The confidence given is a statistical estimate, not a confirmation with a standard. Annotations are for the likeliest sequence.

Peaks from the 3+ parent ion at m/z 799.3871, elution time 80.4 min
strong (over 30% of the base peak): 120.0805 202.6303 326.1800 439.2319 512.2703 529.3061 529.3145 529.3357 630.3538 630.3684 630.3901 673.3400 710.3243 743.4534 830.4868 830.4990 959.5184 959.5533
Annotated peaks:
ion	m/z
y(5)	529.3061
y(6) +T	630.3538
y(7) +I	743.4534
y(8) +S	830.4868
y(9) +E	959.5184
b(13)-H2O^2+	710.3243
imm F	120.0805
Putative peptide: QGMSDEEAFKQSVESITGPISR [tentative]
Neutral mass: 2395.139 Da

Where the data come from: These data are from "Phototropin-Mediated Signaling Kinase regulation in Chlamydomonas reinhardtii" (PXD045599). The analysed material came from Chlamydomonas reinhardtii. Proteolysis was carried out with trypsin. Spectra were acquired on TripleTOF 5600.